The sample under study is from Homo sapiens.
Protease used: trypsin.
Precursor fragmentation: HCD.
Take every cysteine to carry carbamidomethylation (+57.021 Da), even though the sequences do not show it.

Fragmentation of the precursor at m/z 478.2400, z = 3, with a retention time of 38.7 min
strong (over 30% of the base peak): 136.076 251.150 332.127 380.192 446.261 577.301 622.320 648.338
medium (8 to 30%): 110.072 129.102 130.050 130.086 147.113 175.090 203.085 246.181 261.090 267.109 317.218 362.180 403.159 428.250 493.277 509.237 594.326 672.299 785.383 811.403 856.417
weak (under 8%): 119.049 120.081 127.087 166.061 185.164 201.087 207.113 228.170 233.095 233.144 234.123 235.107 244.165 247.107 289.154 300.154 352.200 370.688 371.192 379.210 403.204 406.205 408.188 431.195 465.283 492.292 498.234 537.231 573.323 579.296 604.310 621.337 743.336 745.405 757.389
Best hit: IHQ(+0.98)IEYAMEAVK (0.90)
Monoisotopic mass: 1431.7068 Da
Error: -6.0 ppm
Explained intensity: 85%
Bond coverage: 10 of 11
Protein match: Proteasome subunit alpha type-1 (PSMA1, P25786)
Order not shown by the fragments: I1-H2
Annotated peaks:
| m/z | ion |
|---|---|
| 110.072 | Imm-H |
| 129.102 | y1-H2O |
| 130.086 | y1-NH3 |
| 136.076 | Imm-Y |
| 147.113 | y1 |
| 175.090 | internal-AM-CO |
| 201.087 | internal-EA |
| 203.085 | internal-AM |
| 207.113 | internal-YA-CO |
| 228.170 | y2-H2O |
| 233.095 | internal-ME-CO |
| 235.107 | internal-YA |
| 246.181 | y2 |
| 251.150 | b2 |
| 261.090 | internal-ME |
| 267.109 | internal-HQ(+0.98) |
| 289.154 | y5++ |
| 300.154 | internal-EAV |
| 317.218 | y3 |
| 332.127 | internal-AME |
| 352.200 | a3 |
| 362.180 | b3-H2O |
| 380.192 | b3 |
| 406.205 | y7++ |
| 428.250 | y4-H2O |
| 431.195 | internal-MEAV |
| 446.261 | y4 |
| 465.283 | a4 |
| 493.277 | b4 |
| 509.237 | internal-HQ(+0.98)IE |
| 577.301 | y5 |
| 594.326 | a5 |
| 604.310 | b5-H2O |
| 622.320 | b5 |
| 648.338 | y6 |
| 757.389 | a6 |
| 785.383 | b6 |
| 811.403 | y7 |
| 856.417 | b7 |